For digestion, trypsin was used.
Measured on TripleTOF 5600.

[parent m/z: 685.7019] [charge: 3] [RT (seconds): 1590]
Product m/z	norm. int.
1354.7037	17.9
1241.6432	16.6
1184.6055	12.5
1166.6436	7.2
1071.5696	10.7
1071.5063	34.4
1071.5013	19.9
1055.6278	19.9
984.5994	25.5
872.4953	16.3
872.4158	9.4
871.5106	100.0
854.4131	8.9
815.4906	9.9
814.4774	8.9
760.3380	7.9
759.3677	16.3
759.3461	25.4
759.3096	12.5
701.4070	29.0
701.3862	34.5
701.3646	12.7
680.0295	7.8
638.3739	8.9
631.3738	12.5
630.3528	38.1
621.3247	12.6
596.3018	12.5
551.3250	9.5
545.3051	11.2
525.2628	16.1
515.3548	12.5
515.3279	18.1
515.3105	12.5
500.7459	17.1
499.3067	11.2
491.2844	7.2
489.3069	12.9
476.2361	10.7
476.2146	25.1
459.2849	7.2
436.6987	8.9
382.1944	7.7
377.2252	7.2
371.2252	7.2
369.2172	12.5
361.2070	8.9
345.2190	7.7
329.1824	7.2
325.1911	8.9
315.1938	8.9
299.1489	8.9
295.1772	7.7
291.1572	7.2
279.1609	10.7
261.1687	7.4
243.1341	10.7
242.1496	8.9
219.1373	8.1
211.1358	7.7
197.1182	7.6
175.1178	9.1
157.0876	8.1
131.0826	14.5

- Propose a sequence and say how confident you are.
  M[Oxidation]SQLPDALQALGLADGLVAR
Match probability: 99%

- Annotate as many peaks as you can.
  175.1178  y1
345.2190  y3
515.3279  y5
630.3528  y6
701.3862  y7
814.4774  y8
871.5106  y9
984.5994  y10
1055.6278  y11
476.2146  b4
759.3461  b7
872.4158  b8
1071.5063  b10
1184.6055  b11
1241.6432  b12
1354.7037  b13
1166.6436  y12-NH3
854.4131  b8-H2O
680.0295  prec-NH3^3
242.1496  int(QL)
329.1824  int(SQL)
525.2628  int(PDALQ)
596.3018  int(PDALQA)
760.3380  b7 iso1